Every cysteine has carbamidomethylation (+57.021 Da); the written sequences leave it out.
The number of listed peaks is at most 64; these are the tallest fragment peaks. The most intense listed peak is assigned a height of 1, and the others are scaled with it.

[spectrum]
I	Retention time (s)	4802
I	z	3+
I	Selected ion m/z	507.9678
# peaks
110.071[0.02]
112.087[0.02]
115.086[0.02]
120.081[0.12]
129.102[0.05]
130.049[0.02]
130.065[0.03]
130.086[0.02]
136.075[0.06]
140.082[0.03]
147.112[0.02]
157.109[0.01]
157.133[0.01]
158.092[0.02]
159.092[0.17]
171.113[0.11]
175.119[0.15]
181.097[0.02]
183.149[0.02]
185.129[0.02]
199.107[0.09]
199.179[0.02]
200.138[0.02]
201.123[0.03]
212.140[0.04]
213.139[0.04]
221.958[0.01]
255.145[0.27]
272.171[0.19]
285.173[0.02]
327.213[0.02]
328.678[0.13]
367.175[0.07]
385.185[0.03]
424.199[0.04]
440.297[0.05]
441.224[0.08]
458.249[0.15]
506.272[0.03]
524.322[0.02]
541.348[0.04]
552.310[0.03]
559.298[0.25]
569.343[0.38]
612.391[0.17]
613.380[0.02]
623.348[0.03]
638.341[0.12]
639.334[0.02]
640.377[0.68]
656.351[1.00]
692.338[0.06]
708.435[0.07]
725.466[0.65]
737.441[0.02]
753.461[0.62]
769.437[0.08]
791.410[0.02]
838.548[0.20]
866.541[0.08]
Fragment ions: nothing assigned
Proposed peptides: no peptide assigned

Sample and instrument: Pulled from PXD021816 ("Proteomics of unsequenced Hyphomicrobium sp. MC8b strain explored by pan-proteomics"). Source species: Hyphomicrobium sp. MC8b. Sample conditions: strain: MC8b; material: cells; medium: mineral minimal medium; time: exponential phase; genome: PRJEB40967. The enzyme used for digestion was trypsin. Spectra were acquired on Q Exactive HF.